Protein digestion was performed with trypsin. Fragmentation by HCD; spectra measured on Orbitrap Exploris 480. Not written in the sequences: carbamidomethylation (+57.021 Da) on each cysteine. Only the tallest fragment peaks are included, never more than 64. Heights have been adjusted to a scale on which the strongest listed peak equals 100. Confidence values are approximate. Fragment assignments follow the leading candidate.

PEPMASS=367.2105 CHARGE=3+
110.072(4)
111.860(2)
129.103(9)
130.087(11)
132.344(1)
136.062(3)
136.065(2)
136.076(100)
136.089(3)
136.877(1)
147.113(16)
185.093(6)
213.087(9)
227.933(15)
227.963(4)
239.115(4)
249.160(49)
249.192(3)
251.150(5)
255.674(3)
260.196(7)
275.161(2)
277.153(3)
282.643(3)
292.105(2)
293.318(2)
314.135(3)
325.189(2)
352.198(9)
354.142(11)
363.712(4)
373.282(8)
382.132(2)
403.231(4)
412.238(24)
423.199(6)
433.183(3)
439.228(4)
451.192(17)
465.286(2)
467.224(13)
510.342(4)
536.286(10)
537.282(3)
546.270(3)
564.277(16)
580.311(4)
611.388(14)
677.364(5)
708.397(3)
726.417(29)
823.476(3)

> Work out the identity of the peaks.
y1 +K = 147.113, y2 +L = 260.196, y3 +L = 373.282, y4 +H = 510.342, y4++ = 255.674, y5 +T = 611.388, y6 +D = 726.417, y6++ = 363.712, y7++ +P = 412.238, y7+++ = 275.161, b2 +YL = 277.153, y1-H2O = 129.103, y1-NH3 = 130.087, y7-H2O++ = 403.231, a2 = 249.160, internal-PD-CO = 185.093, internal-PD = 213.087, internal-TH = 239.115, internal-HL = 251.150, internal-PDT = 314.135, internal-THL = 352.198, internal-DTH = 354.142, internal-PDTH = 451.192, internal-THLL = 465.286, internal-DTHL = 467.224, internal-PDTHL = 564.277, internal-PDTHLL = 677.364, immonium H = 110.072, immonium Y = 136.076

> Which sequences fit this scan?
YLPDTHLLK
Posterior probability: 0.99